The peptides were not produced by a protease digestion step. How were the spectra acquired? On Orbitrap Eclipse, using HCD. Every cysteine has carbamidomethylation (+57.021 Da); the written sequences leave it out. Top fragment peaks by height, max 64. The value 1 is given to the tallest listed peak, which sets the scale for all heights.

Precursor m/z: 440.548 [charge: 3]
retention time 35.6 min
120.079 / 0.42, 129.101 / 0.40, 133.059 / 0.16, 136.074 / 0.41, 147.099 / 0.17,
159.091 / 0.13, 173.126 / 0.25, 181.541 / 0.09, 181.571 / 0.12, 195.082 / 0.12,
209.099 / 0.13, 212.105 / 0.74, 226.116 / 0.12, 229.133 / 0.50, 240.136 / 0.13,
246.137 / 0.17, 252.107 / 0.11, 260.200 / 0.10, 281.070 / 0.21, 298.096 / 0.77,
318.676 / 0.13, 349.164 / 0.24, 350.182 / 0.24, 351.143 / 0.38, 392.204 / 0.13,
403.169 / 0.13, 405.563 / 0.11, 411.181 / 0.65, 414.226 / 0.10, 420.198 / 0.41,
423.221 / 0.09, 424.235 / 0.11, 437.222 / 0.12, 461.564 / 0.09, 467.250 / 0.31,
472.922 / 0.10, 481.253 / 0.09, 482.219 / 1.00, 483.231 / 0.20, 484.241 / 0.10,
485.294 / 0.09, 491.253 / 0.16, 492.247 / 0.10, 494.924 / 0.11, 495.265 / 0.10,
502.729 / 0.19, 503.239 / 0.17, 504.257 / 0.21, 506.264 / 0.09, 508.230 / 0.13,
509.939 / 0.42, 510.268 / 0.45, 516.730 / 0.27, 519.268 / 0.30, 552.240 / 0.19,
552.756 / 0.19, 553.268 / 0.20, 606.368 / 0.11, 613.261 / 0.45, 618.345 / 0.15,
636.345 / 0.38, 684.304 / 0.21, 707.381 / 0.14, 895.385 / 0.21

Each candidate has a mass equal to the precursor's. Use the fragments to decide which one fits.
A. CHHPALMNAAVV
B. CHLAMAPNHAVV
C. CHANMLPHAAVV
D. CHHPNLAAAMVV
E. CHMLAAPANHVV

B = CHLAMAPNHAVV. A count of matched b and y ions gives 3 for A, 11 for B, 3 for C, 2 for D and 7 for E.

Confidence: almost certain
Identified fragments:
| m/z | ion |
|---|---|
| 482.219 | b4 |
| 298.096 | b2 |
| 411.181 | b3 |
| 613.261 | b5 |
| 420.198 | int APNH |
| 636.345 | y6 |
| 519.268 | int PNHAV |
| 516.730 | b9^2+ |
| 349.164 | int PNH |
| 684.304 | b6 |
| 895.385 | b8 |
| 552.240 | b10^2+ |
| 707.381 | y7 |
| 318.676 | y6^2+ |